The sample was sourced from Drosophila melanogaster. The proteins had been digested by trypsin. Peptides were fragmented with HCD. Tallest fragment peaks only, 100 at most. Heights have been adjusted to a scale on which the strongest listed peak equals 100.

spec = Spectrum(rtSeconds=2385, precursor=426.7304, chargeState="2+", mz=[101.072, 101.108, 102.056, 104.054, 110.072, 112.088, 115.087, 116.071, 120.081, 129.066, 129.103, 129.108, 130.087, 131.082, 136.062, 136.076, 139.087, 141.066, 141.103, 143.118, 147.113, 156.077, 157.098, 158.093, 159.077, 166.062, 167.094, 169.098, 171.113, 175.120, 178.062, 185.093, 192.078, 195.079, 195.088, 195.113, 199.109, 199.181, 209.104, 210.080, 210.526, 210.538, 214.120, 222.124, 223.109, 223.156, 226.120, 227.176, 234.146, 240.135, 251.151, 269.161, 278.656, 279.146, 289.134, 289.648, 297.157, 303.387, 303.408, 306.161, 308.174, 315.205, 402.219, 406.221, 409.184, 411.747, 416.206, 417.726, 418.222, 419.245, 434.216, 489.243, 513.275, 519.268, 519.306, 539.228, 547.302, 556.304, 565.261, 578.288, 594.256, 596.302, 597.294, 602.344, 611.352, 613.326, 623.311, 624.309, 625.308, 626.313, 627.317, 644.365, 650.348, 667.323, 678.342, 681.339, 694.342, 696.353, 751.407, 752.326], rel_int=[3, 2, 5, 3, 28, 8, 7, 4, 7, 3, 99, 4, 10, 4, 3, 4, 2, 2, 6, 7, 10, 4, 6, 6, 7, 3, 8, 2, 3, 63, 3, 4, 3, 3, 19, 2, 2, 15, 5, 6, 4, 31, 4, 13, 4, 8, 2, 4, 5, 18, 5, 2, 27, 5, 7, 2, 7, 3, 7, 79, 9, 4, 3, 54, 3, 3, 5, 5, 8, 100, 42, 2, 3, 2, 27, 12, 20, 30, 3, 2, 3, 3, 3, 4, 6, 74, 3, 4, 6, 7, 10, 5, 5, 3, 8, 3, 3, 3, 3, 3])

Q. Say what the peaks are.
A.
  101.072 imm Q
  101.108 imm K
  104.054 imm M
  110.072 imm H
  112.088 imm R-NH3
  158.093 y1-NH3
  167.094 GH-CO internal
  175.120 y1
  195.088 GH internal
  222.124 b2-H2O
  223.109 b2-NH3
  223.156 HI-CO internal
  240.135 b2
  251.151 HI internal
  269.161 a3
  278.656 y4++
  279.146 b3-H2O
  289.134 y2-NH3
  297.157 b3
  306.161 y2
  308.174 GHI internal
  402.219 y3-NH3
  406.221 a4
  416.206 b4-H2O
  417.726 prec-H2O++
  418.222 prec-NH3++
  419.245 y3
  434.216 b4
  519.306 a5
  547.302 b5
  556.304 y4
  596.302 y5-NH3
  613.326 y5
  650.348 a6
  678.342 b6

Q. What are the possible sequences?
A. (-17.03)-QKGHIMR
Probability correct: 0.99
Also possible: none

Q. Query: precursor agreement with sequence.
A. The calculated m/z equals 426.7291; accordingly, the error equals +3.1 ppm.